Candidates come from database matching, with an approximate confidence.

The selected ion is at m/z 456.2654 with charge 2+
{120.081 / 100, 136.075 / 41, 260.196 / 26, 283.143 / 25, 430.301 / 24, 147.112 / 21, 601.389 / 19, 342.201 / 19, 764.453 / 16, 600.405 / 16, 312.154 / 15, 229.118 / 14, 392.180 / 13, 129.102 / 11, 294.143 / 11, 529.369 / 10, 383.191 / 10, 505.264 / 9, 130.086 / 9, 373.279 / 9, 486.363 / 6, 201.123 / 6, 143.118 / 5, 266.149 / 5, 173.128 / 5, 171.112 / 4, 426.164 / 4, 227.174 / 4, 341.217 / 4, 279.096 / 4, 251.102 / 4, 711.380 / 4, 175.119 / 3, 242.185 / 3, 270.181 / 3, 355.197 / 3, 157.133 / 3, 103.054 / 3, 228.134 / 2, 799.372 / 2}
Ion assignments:
y1	147.11
y2	260.20
y3	373.28
y4	486.36
y5	601.39
y6	764.45
b3	426.16
y1-H2O	129.10
y1-NH3	130.09
y2-H2O	242.19
a2	283.14
internal DI-CO	201.12
internal IL	227.17
internal DI	229.12
internal YD-CO	251.10
internal YD	279.10
internal DIL	342.20
internal YDI	392.18
internal YDIL	505.26
imm. F	120.08
imm. Y	136.08
What it could be:
#1 FYDILIK - about even
#2 FYDLLLK - about even
Mass alone cannot separate the I and L versions.
Neutral mass: 910.516 Da

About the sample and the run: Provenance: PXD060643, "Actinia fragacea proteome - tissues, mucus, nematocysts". The sample was obtained from Actinia fragacea. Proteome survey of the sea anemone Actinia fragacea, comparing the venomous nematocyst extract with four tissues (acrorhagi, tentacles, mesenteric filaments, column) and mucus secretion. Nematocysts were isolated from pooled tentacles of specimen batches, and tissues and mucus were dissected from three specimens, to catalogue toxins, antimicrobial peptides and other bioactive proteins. The sample: material: nematocysts; extract: SDT buffer protein extract, trypsin digest. Protease used: trypsin. Recorded on Q Exactive HF.